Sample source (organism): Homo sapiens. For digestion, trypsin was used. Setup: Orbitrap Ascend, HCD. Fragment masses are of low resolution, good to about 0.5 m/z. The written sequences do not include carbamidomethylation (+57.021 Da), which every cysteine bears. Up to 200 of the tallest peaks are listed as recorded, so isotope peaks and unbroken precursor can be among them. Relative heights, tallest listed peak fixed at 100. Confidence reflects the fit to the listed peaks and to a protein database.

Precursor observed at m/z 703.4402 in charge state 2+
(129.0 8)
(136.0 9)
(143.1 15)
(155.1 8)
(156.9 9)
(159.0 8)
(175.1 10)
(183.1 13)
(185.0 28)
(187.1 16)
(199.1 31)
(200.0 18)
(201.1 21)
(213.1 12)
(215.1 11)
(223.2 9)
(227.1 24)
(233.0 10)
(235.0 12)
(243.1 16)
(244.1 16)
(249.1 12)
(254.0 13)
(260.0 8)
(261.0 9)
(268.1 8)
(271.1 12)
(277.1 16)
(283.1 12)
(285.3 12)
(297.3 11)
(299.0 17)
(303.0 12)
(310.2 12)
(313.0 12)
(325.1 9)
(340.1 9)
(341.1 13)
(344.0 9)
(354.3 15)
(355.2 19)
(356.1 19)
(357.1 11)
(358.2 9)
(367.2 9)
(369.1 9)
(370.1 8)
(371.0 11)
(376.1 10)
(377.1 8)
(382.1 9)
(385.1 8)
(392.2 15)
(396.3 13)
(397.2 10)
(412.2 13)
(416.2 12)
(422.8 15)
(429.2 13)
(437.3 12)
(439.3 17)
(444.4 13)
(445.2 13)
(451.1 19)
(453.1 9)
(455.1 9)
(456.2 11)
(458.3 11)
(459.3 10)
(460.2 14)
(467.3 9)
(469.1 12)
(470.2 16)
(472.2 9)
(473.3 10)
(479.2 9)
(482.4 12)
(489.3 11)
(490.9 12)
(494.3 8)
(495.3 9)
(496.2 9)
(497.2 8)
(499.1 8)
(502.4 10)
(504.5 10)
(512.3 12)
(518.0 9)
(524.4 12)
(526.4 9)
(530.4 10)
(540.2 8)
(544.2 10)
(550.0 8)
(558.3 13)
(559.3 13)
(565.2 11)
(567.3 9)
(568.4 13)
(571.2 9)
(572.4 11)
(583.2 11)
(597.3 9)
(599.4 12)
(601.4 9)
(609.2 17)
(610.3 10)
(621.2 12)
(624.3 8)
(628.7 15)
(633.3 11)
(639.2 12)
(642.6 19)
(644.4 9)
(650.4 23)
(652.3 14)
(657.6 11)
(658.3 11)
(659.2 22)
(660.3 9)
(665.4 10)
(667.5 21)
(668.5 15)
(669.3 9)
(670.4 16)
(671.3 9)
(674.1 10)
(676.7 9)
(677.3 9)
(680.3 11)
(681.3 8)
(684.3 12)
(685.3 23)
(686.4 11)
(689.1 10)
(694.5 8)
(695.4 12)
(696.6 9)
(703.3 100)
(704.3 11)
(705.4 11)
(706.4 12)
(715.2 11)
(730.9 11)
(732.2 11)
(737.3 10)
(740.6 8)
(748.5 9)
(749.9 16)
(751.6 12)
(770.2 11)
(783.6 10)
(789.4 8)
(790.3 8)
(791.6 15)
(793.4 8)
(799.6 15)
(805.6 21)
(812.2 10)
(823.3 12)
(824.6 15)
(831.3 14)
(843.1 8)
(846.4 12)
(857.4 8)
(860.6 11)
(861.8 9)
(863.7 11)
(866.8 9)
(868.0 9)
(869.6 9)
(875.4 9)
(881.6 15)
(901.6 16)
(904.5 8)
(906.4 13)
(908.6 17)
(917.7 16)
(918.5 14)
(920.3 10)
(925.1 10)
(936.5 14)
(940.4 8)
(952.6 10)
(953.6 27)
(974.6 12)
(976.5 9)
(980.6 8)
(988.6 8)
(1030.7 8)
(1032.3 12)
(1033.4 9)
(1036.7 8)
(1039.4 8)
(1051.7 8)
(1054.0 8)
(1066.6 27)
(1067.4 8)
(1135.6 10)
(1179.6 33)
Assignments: 155.1 [y1 +K(+8)]; 268.1 [y2 +I]; 355.2 [y3 +S]; 470.2 [y4 +D]; 824.6 [y7 +QLL]; 953.6 [y8 +E]; 1066.6 [y9 +L]; 1179.6 [y10 +I]; 227.1 [b2 +LL]; 936.5 [b8]; 199.1 [a2]; 694.5 [p-H2O++]
Proposed peptide: LLILEQLLDSIK(+8) (prob. 98%)
PTMs: a heavy SILAC label on K12
Chemical formula: C59[13C]6H116N12[15N]2O19
Calculated mass: 1404.8683 Da
Error: -1.8 ppm
Intensity explained: 9%
Backbone bonds with an ion: 8 of 11
Organism: Homo sapiens
Neutral mass: 1404.866 Da